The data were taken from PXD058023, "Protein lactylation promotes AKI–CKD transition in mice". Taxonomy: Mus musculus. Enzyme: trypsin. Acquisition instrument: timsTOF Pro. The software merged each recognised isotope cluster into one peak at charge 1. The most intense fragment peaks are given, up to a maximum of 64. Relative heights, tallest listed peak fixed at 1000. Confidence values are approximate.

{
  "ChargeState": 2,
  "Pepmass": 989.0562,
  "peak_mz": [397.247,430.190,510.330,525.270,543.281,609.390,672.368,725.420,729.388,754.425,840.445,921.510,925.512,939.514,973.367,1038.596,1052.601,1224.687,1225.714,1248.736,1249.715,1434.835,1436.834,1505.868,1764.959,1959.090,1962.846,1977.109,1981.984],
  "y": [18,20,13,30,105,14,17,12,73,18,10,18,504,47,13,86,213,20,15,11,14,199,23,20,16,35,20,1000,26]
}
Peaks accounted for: 397.25 PIK(+58.01) internal | 510.33 PIK(+58.01)I internal | 525.27 b6-18 | 543.28 b6 | 672.37 y6 | 729.39 y7 | 921.51 b9-18 | 925.51 y9 | 939.51 b9 | 1038.60 y10 | 1052.60 b10 | 1224.69 y11 | 1248.74 b12 | 1434.84 y13 | 1505.87 y14 | 1764.96 y17 | 1977.11 precursor
Plausible peptides:
1) VLDSGAPIK(+58.01)IPVGPETLGR, tentative, 40%
Neutral mass: 1976.098 Da